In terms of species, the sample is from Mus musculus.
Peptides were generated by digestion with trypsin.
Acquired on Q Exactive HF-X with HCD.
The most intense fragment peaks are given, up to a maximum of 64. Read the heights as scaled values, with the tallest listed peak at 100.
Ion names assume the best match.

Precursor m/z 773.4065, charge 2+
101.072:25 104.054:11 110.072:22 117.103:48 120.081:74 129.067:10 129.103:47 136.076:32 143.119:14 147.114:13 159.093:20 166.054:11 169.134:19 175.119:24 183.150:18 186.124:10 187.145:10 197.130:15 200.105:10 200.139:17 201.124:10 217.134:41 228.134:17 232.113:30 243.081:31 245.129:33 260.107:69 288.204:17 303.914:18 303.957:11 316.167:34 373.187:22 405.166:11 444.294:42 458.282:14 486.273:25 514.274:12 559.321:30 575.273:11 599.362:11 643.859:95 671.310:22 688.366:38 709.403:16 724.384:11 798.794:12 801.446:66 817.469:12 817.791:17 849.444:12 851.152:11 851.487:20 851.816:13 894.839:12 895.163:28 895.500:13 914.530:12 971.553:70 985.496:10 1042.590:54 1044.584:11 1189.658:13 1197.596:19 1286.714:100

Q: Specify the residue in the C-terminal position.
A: Arginine, written R.

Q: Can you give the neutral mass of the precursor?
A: The expression (m/z − 1.00728) × 2 evaluates to 1544.798 Da.

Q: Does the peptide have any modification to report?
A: Yes. Modification(s): carbamidomethylation on C2 and deamidation on N10.

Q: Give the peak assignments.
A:
- 101.072: AG-CO internal
- 120.081: Imm-F
- 129.067: AG internal
- 175.119: y1
- 217.134: PF-CO internal
- 232.113: a2
- 245.129: PF internal
- 260.107: b2
- 316.167: PFA internal
- 373.187: PFAG internal
- 444.294: y4
- 486.273: PFAGI internal
- 559.321: y5
- 643.859: y12^2
- 688.366: y6
- 801.446: y7
- 914.530: y8
- 971.553: y9
- 1042.590: y10
- 1189.658: y11
- 1286.714: y12

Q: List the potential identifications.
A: VC(+57.02)PFAGILEN(+0.98)GIVR, 0.99

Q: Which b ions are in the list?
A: b2.

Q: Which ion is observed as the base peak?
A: The ion at m/z 1286.714 is y12, corresponding to the last 12 residues (PFAGILENGIVR), charge 1+.

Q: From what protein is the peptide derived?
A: Beta-2-glycoprotein 1 (Apoh, Q01339), residues 83 to 96; the same sequence is also encoded elsewhere (other genes: 1).